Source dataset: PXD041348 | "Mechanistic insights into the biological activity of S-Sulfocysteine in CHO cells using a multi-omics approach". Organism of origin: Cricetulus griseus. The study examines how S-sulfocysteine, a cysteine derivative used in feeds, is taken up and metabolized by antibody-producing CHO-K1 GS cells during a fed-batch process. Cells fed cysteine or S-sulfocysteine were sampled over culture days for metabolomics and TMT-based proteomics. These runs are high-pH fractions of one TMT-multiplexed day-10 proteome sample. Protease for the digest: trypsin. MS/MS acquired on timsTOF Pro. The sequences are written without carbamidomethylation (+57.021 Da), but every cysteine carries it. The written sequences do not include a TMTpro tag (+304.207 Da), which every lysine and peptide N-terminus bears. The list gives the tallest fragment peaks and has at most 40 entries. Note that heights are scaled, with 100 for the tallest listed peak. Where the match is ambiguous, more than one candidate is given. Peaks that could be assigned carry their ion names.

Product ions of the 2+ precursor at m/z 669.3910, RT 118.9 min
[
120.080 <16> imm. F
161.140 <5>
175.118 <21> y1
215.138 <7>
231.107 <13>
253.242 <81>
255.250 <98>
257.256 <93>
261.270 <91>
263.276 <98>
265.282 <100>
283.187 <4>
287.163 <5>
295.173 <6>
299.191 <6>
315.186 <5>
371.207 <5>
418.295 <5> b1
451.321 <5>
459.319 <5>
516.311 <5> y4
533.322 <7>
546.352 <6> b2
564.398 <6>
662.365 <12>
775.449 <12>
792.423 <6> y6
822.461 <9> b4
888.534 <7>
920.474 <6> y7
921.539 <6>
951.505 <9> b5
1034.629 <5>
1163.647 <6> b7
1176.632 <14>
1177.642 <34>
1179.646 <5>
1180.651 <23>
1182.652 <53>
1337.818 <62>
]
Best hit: LQFEELVR
Assignment confidence: fairly confident
Modifications: only the fixed ones
Chemical formula: C55[13C]7H101N13[15N]2O17
Intensity explained: 9%
Protein match: Pyruvate kinase (H671_4g13041, A0A098KXC0)
Position in protein: 526-533
Observed mass: 1336.767 Da